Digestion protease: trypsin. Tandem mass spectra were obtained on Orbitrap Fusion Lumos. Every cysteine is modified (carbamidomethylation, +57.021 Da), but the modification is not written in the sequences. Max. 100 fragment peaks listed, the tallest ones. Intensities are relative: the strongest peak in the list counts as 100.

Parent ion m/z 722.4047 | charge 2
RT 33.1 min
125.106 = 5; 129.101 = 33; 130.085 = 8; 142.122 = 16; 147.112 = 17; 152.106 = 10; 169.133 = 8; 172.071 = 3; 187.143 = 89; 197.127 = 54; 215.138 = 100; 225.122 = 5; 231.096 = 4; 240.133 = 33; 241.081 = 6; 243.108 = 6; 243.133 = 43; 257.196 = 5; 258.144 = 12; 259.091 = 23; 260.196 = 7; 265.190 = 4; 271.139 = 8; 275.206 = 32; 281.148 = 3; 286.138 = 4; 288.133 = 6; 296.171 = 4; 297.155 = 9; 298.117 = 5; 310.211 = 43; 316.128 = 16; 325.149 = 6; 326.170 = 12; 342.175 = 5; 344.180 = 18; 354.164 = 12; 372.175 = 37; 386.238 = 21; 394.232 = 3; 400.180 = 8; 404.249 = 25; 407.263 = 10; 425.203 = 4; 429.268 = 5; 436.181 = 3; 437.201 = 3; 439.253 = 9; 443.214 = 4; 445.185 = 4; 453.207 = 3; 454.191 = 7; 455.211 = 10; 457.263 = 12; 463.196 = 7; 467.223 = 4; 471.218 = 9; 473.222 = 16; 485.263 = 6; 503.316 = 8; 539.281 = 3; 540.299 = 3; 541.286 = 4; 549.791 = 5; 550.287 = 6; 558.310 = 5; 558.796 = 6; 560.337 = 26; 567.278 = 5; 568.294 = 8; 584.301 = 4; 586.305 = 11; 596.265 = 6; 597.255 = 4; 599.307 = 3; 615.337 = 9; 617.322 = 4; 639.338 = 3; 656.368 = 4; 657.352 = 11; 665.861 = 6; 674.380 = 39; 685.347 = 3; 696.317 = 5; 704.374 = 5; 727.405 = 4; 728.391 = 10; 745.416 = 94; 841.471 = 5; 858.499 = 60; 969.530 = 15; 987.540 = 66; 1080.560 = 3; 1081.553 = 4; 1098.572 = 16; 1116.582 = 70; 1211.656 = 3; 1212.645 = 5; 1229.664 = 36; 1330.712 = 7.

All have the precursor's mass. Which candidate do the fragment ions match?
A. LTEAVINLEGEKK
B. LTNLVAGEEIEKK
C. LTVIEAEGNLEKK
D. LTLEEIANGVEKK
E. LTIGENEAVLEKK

Best fit: D
Matched fragment ions of the b and y series: 9 for A, 9 for B, 8 for C, 18 for D and 10 for E.

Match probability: 99%
Interpreted peaks: 129.101: y1-18; 130.085: y1-17; 147.112: y1; 172.071: int(NG); 187.143: a2; 197.127: b2-18; 215.138: b2; 225.122: int(LE-18); 231.096: int(EE-28); 240.133: int(EK-18); 241.081: int(EE-18); 243.108: int(ANG); 243.133: int(LE); 257.196: y2-18; 258.144: int(EK); 259.091: int(EE); 271.139: int(NGV); 275.206: y2; 286.138: int(GVE); 310.211: b3-18; 326.170: int(TLE-18); 342.175: int(ANGV); 344.180: int(TLE); 354.164: int(LEE-18); 372.175: int(LEE); 386.238: y3-18; 400.180: int(NGVE); 404.249: y3; 429.268: a4; 439.253: b4-18; 443.214: int(EEIA); 457.263: b4; 473.222: int(TLEE); 503.316: y4; 549.791: y10-18^2+; 550.287: y10-17^2+; 558.310: a5; 558.796: y10^2+; 560.337: y5; 568.294: b5-18; 586.305: b5; 615.337: y11^2+; 656.368: y6-18; 657.352: y6-17; 665.861: y12^2+; 674.380: y6; 727.405: y7-18; 728.391: y7-17; 745.416: y7; 841.471: y8-17; 858.499: y8; 969.530: y9-18; 987.540: y9; 1098.572: y10-18; 1116.582: y10; 1211.656: y11-18; 1212.645: y11-17; 1229.664: y11; 1330.712: y12